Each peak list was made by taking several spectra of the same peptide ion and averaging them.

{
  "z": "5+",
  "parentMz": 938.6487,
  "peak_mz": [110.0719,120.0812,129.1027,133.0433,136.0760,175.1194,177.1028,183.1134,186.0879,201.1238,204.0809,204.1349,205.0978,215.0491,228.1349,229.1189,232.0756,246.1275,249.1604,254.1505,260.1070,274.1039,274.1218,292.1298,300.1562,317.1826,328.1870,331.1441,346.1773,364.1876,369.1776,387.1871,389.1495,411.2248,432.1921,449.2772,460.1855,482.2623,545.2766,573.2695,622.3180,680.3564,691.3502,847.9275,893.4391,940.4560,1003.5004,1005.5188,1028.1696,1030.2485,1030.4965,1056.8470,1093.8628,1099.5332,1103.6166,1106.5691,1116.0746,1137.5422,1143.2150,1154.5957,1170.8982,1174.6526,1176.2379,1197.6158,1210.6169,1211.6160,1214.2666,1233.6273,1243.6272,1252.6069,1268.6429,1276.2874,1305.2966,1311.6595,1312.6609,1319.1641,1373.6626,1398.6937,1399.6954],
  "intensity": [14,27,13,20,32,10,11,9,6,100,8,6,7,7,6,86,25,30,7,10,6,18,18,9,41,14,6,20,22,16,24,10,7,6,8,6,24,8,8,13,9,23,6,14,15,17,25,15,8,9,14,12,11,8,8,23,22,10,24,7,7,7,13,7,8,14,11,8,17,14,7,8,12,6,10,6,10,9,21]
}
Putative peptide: DLAC(cam)LGFSADLVMQSFC(cam)HTAAYPKPVDVNTHHTLPDFIMNR
Probability correct: 90%
Modified residues: carbamidomethylation on C4 and carbamidomethylation on C17
Bond coverage: 19 of 40
Protein match: Aconitate hydratase B (acnB, P36683)
Organism: Escherichia coli
Order not shown by the fragments: D1-L2, G6-L11, S15-H18, P23-K24, P25-D27, V28-H31, L34-D36, F37-N40
Peak labels: immonium H at 110.0719 | immonium F at 120.0812 | immonium C(cam) at 133.0433 | immonium Y at 136.0760 | y1 at 175.1194 | int. GF-CO at 177.1028 | a2 at 201.1238 | int. AC(cam)-CO at 204.0809 | int. GF at 205.0978 | b2 at 229.1189 | int. AC(cam) at 232.0756 | int. C(cam)L-CO at 246.1275 | int. MQ at 260.1070 | int. SAD at 274.1039 | int. C(cam)L at 274.1218 | int. GFS at 292.1298 | b3 at 300.1562 | int. DLV at 328.1870 | int. C(cam)LG at 331.1441 | int. SADL at 387.1871 | int. PVDV at 411.2248 | a4 at 432.1921 | b4 at 460.1855 | y9-NH3++ at 545.2766 | b5 at 573.2695 | y10++ at 622.3180 | y5 at 680.3564 | y14++ at 847.9275 | y17++ at 1003.5004 | y8 at 1005.5188 | y27+++ at 1056.8470 | y28+++ at 1099.5332 | y9 at 1106.5691 | y19++ at 1116.0746 | y29+++ at 1143.2150 | y30+++ at 1176.2379 | y20++ at 1197.6158 | y10 at 1243.6272 | y22++ at 1268.6429 | y23++ at 1319.1641

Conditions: The sample comes from Escherichia coli. Fragmentation: HCD.